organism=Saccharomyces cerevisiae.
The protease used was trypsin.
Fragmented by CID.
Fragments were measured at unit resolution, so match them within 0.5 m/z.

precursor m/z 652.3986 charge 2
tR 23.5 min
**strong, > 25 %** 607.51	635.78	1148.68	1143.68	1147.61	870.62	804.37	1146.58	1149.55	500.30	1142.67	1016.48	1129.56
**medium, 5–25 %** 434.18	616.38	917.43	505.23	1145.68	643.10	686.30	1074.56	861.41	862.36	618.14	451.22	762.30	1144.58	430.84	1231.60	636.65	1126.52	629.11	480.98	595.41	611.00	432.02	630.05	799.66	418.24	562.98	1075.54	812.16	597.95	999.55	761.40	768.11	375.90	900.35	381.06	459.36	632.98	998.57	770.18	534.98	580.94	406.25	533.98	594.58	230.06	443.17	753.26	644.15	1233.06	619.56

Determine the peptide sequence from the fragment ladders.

Precursor neutral mass is 1302.783 Da (m/z 652.3986, charge state 2+).

y series | from C-terminus | start H2O + H+ (19.018):
y? 500.30: +481.28 = a gap (residues unknown)
y? 686.30: +186.00 = a gap, perhaps W, or A + D, or E + G, or S + V
y? 870.62: +184.32 = a gap, perhaps A + L/I, or P + S
From the last y ion to the intact peptide (MH+): 433.17 = E with the terminal +304.21

Here is the b series, read from the N-terminus and starting from a proton (1.007):
b1 434.18: +433.17 = E with the terminal +304.21
b2 505.23: +71.05 = A
b? 804.37: +299.14 = a gap, perhaps L/I + W
b? 917.43: +113.06 = L/I
b? 1016.48: +99.05 = V
b? 1129.56: +113.08 = L/I
Remaining mass between the last b ion and MH+ - H2O: 156.22 = R

Between the cleavages of b 505.23 and y 686.30, by the precursor mass: 113.27 = L/I

Putting the steps together: [+304.2054]-EAL<gap 186.00>LVLR. This is not a full sequence. Each L may be isoleucine.

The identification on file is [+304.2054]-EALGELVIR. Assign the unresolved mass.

186.00 Da is GE, whose residues add up to 186.064.
Peptide mass: 1302.781 Da (calculated).

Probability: 0.99
Peak assignments: 870.62 [y8]; 804.37 [b5]; 500.30 [y4]; 1016.48 [b7]; 1129.56 [b8]; 434.18 [b1]; 917.43 [b6]; 505.23 [b2]; 686.30 [y6]; 998.57 [b7-18]; 406.25 [a1]